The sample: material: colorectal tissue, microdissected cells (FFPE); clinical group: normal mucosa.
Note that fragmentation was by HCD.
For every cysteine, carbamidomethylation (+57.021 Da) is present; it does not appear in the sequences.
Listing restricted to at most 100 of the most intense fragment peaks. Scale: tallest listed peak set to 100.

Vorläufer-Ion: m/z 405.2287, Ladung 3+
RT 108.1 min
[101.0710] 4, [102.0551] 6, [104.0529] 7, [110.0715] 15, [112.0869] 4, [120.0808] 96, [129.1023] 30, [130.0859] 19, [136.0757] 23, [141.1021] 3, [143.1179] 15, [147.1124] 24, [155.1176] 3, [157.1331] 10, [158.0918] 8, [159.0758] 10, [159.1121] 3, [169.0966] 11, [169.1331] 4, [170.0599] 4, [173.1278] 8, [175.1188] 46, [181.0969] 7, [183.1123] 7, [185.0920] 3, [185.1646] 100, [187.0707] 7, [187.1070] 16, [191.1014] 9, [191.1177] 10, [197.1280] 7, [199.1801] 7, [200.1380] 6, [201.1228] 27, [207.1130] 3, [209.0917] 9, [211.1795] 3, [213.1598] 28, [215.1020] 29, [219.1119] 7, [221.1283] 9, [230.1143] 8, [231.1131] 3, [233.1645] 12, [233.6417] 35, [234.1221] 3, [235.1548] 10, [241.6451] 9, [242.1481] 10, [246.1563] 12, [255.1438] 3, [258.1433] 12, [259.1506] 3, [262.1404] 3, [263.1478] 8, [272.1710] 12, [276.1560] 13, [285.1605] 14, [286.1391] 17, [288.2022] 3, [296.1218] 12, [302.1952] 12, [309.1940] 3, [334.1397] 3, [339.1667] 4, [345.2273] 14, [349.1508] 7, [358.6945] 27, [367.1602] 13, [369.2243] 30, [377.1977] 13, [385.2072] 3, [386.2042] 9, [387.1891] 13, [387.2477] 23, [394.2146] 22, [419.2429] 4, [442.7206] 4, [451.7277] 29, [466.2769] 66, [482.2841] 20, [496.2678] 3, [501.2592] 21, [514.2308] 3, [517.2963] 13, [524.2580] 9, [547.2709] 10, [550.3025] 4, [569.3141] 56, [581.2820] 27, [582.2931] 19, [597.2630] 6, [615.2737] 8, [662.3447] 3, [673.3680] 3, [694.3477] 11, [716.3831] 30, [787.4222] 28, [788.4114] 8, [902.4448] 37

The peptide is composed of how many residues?
Its length is 11 residues.

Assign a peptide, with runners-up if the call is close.
VLVDAFSHVAR [almost certain, 99%]

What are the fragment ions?
immonium H (110.07), immonium R-NH3 (112.09), immonium F (120.08), y1-NH3 (158.09), internal DA-CO (159.08), y1 (175.12), a2 (185.16), internal DA (187.07), internal VD-CO (187.11), internal AF-CO (191.12), b2 (213.16), internal VD (215.10), internal AF (219.11), y4^2 (241.65), y2 (246.16), y5-H2O^2 (276.16), y5^2 (285.16), internal VDA (286.14), internal DAF (334.14), y3 (345.23), y6^2 (358.69), y7-H2O^2 (385.21), y7^2 (394.21), y8-H2O^2 (442.72), y8^2 (451.73), y4 (482.28), y9^2 (501.26), y5 (569.31), y6 (716.38), y7 (787.42), y8 (902.44)